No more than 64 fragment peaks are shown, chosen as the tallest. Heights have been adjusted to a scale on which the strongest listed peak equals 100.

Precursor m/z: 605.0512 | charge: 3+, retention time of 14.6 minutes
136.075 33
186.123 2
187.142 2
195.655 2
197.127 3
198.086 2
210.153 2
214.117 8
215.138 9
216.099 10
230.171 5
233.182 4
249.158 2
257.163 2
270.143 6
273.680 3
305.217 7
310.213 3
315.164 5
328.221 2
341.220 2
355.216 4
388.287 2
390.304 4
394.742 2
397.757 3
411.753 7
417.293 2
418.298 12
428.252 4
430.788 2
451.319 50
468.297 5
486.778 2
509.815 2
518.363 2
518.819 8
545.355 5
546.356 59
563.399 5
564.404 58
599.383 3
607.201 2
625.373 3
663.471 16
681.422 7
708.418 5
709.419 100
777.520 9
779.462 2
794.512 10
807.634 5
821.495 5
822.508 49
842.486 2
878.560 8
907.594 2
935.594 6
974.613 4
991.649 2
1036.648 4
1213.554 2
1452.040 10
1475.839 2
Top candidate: (tmtpro)-LQYIITNVLK(tmtpro) - 99%
Mods: a TMTpro tag on the N-terminus and a TMTpro tag on K10
Molecular formula: C73[13C]14H147N15[15N]4O21
Theoretical neutral mass: 1812.1370 Da
Precursor error: -2.9 ppm
Explained intensity: 81%
Cleavages seen: 9 of 9
Protein's organism: Homo sapiens
Marked peaks: 451.319 (y_1); 564.404 (y_2); 663.471 (y_3); 777.520 (y_4); 878.560 (y_5); 991.649 (y_6); 418.298 (b_1); 546.356 (b_2); 709.419 (b_3); 822.508 (b_4); 935.594 (b_5); 1036.648 (b_6); 974.613 (y_6-NH3); 390.304 (a_1); 518.363 (a_2); 681.422 (a_3); 794.512 (a_4); 907.594 (a_5); 599.383 (parent-NH3(3+)); 186.123 (int NV-CO); 187.142 (int IT-CO); 197.127 (int IT-H2O); 198.086 (int TN-H2O); 214.117 (int NV); 215.138 (int IT); 216.099 (int TN); 310.213 (int IIT-H2O); 315.164 (int TNV); 328.221 (int IIT); 428.252 (int ITNV); 136.075 (immonium Y); 305.217 (tag ion)

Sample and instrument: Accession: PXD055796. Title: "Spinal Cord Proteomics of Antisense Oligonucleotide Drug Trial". The origin of the sample is Homo sapiens. The sample: run type: fraction series; material: spinal cord tissue; extract: high-pH reversed-phase peptide fraction; fraction: 56. Protein cleavage by trypsin. Acquisition: HCD on Orbitrap Astral.